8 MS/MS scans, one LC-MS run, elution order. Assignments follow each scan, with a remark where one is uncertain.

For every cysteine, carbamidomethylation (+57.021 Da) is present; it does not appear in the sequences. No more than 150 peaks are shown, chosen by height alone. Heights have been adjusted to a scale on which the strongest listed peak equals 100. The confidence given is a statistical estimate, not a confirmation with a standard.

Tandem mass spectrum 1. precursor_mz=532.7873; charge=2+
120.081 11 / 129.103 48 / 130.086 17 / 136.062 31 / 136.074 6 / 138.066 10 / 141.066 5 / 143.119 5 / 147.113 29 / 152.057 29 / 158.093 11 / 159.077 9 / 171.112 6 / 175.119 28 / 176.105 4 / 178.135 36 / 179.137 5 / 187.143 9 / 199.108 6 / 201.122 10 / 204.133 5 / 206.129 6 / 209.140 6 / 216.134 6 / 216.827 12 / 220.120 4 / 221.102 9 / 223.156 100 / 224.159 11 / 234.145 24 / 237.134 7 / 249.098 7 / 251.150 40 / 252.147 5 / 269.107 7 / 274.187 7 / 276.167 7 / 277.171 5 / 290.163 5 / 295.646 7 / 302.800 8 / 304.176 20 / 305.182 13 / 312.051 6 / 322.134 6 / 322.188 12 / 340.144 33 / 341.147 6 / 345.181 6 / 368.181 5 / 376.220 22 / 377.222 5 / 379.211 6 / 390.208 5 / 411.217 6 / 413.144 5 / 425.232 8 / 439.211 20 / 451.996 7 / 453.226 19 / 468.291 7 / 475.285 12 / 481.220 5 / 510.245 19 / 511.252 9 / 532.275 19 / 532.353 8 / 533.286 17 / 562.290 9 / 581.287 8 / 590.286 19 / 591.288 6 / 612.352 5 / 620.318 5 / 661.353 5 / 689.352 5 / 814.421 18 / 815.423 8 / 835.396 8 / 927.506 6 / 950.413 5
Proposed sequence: no reliable match

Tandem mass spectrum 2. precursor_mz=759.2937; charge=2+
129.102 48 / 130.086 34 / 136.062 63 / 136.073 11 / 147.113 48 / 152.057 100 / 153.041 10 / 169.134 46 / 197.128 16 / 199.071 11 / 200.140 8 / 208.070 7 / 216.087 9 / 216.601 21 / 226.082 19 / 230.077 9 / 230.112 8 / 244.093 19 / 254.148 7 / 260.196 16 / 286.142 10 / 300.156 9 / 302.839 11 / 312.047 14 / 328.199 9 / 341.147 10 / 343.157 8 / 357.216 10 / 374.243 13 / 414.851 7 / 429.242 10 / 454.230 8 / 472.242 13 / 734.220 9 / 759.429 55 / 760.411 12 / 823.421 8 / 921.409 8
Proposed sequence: unassigned

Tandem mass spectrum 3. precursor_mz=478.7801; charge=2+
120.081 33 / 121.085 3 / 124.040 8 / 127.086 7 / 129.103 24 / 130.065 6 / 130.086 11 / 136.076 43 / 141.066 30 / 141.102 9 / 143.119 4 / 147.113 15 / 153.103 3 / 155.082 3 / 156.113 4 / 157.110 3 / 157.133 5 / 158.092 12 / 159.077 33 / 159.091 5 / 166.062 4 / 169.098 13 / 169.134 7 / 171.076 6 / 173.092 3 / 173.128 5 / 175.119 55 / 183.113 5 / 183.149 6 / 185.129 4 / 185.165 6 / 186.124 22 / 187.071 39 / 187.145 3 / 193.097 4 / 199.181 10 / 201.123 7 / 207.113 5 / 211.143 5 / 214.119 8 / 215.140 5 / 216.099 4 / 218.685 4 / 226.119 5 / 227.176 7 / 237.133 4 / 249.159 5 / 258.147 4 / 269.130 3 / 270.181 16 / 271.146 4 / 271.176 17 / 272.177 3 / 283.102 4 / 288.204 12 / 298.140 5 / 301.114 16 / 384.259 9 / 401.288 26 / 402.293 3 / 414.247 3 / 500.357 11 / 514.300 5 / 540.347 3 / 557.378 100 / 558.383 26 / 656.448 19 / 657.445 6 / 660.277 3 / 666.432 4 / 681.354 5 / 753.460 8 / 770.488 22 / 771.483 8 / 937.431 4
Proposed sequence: no confident match

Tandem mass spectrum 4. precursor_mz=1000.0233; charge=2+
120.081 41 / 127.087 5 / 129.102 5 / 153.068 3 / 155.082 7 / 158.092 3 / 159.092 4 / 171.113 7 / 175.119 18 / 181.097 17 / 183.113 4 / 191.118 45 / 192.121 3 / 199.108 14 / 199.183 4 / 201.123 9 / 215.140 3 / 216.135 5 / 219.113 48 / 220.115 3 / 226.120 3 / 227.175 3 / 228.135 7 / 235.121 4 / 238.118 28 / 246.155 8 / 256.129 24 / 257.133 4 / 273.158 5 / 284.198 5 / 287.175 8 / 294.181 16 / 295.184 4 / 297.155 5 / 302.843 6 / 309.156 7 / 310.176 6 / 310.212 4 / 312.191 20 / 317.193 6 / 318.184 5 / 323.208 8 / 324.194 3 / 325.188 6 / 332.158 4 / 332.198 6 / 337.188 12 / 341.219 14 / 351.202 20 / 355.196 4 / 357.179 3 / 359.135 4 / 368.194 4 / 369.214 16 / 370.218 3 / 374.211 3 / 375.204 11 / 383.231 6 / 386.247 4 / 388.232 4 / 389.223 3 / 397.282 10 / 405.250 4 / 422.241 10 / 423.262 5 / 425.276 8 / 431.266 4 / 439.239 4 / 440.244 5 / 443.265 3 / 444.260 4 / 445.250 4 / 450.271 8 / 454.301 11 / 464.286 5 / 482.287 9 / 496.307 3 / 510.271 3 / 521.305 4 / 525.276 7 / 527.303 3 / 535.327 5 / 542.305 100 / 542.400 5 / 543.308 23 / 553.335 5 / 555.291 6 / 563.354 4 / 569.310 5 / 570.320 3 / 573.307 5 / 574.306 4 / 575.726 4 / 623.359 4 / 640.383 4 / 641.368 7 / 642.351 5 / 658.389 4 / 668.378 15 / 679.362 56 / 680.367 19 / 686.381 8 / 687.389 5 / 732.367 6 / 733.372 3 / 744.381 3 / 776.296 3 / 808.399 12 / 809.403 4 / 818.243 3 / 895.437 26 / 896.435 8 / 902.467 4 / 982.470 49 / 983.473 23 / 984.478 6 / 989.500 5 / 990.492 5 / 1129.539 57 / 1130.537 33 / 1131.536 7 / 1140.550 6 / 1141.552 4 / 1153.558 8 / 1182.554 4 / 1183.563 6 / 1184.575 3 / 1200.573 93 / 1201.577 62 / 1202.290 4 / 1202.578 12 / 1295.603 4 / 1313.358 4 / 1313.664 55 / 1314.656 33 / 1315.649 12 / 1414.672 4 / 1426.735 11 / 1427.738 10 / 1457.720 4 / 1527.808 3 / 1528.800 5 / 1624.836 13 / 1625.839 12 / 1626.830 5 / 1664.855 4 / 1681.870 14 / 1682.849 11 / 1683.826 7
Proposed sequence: unassigned

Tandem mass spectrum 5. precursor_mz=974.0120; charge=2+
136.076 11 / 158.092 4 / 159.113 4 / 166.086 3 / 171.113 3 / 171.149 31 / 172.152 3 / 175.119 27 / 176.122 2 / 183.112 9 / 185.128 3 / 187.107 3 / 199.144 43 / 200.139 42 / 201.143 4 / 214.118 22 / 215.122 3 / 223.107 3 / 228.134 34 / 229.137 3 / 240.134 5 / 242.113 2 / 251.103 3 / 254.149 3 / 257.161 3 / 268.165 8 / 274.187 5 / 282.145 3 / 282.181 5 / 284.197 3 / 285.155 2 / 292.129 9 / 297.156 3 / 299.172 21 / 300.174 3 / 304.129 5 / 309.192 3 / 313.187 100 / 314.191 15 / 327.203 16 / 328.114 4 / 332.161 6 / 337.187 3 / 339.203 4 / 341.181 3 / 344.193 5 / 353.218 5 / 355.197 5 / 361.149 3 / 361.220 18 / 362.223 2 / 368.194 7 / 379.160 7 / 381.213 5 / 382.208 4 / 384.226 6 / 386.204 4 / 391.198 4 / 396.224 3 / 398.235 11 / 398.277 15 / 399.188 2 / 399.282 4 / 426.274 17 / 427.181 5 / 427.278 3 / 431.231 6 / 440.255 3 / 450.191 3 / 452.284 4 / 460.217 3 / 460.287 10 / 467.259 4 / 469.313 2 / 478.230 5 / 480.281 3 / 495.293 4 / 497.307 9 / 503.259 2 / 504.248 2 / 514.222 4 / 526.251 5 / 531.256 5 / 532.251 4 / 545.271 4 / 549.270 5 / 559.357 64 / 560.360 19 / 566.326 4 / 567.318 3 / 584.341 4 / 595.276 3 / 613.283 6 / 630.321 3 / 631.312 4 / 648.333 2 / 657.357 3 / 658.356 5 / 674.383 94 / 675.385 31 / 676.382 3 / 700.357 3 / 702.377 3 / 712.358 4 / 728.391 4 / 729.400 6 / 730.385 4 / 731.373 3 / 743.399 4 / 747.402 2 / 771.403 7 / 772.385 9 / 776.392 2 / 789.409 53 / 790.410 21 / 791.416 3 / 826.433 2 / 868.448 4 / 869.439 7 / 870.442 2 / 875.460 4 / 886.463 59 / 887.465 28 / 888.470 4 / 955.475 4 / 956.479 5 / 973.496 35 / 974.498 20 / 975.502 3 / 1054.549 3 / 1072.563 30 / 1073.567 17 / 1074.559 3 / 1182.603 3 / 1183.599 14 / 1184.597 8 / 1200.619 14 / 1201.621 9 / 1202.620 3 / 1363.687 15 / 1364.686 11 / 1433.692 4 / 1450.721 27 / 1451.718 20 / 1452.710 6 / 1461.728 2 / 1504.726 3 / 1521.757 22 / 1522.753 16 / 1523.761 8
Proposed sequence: not identified

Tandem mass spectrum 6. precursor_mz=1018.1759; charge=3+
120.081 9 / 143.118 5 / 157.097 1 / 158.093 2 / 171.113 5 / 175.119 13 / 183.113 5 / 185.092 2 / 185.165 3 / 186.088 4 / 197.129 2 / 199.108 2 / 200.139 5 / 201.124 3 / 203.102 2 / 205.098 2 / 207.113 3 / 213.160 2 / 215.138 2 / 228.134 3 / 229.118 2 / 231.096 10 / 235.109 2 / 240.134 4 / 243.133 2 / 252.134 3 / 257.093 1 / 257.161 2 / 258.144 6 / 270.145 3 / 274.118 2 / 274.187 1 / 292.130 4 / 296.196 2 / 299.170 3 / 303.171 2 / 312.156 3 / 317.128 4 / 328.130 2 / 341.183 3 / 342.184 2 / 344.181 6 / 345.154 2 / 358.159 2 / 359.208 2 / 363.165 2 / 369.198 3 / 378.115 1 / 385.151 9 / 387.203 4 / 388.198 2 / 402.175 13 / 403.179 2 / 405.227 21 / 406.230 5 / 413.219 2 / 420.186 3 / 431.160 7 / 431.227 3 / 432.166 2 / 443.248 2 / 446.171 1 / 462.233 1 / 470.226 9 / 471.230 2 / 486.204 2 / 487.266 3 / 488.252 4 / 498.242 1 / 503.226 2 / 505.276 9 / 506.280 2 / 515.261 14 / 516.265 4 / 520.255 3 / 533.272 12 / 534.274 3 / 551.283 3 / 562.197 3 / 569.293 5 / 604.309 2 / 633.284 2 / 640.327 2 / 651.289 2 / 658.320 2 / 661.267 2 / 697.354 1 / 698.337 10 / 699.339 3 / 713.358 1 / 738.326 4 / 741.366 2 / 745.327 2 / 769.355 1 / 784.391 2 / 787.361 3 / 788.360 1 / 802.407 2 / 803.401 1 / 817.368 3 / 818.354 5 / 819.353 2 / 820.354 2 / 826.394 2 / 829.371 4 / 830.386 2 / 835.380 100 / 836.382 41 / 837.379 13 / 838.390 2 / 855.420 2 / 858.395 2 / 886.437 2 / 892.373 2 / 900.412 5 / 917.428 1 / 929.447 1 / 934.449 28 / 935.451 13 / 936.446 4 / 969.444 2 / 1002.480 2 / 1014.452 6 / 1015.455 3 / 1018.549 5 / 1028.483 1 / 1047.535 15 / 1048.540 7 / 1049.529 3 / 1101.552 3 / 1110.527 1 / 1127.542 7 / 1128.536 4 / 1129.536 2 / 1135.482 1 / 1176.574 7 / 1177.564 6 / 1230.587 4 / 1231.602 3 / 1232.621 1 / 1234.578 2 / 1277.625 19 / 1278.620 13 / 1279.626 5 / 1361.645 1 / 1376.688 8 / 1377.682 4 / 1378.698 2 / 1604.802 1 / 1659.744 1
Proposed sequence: unknown

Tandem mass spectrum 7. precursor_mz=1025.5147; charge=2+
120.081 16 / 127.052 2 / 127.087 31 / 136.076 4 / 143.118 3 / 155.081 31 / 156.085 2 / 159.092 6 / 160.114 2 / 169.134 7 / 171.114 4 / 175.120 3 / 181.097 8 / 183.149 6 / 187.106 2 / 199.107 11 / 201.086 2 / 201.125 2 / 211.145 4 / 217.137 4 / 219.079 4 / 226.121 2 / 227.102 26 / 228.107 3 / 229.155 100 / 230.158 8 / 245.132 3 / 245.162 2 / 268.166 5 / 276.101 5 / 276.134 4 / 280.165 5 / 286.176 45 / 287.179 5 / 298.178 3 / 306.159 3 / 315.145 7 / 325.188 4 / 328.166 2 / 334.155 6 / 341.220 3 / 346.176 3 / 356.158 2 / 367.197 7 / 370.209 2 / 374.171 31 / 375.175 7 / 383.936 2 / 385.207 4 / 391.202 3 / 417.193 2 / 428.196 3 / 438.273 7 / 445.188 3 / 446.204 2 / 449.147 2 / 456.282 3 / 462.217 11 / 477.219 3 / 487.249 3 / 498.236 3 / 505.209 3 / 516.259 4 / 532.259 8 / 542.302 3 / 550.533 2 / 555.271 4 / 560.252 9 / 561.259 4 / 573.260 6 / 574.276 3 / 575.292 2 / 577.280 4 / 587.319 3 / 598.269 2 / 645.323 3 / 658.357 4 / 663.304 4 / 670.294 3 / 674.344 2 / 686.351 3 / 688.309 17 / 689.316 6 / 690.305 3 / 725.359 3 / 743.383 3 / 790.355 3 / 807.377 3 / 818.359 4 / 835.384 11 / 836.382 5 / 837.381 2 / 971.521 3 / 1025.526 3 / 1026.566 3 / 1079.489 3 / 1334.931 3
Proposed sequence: unknown

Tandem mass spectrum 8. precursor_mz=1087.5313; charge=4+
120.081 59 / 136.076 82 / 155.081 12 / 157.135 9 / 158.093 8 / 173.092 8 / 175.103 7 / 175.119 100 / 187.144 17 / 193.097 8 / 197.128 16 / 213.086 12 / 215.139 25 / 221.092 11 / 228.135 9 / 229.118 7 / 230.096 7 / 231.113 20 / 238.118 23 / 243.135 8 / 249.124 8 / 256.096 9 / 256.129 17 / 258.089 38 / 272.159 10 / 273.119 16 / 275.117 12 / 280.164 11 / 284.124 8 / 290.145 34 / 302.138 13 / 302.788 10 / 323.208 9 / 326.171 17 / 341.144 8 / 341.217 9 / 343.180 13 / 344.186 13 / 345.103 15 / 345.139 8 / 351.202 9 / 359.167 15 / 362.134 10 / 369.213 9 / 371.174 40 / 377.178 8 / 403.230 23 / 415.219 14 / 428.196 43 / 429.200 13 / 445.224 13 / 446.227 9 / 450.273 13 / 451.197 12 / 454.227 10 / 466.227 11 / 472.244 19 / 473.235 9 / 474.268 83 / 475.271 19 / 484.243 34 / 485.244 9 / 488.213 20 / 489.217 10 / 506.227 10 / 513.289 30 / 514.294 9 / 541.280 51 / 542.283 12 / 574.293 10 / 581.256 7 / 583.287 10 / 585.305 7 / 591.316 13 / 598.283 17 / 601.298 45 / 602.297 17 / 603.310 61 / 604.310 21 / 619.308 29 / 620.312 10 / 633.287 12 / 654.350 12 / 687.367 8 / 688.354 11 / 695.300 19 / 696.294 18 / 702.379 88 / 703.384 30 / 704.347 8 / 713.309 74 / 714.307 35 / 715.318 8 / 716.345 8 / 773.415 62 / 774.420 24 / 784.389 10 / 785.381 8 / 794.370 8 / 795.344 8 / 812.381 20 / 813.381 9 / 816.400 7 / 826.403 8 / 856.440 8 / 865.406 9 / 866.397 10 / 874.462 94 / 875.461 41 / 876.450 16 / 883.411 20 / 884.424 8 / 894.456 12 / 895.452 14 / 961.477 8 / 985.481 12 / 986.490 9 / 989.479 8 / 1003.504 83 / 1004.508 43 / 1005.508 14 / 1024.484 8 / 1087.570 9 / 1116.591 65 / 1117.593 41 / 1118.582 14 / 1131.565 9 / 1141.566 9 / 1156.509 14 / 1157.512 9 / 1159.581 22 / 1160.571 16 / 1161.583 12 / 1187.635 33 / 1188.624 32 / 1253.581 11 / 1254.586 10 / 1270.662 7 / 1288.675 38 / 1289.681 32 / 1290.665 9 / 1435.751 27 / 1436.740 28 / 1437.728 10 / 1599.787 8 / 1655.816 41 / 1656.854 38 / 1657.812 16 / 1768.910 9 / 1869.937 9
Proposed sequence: unidentified

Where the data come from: Species in the dataset: Candida albicans and Proteus mirabilis HI4320. The study asks why coinfection of enterocytes with Candida albicans and Proteus mirabilis causes more host cell damage than either microbe alone. For proteomics, P. mirabilis was grown in plain cell culture medium (KBM) or in Candida-conditioned KBM (CCM) for 5 h. Bacterial pellets (proteome) and supernatants (secretome) were analysed to compare hemolysin HpmA abundance. Sample details: strain: HI4320; medium: KBM cell culture medium; treatment: none (unconditioned medium); time: 5 h. The digestion used trypsin. Data were collected on Q Exactive HF.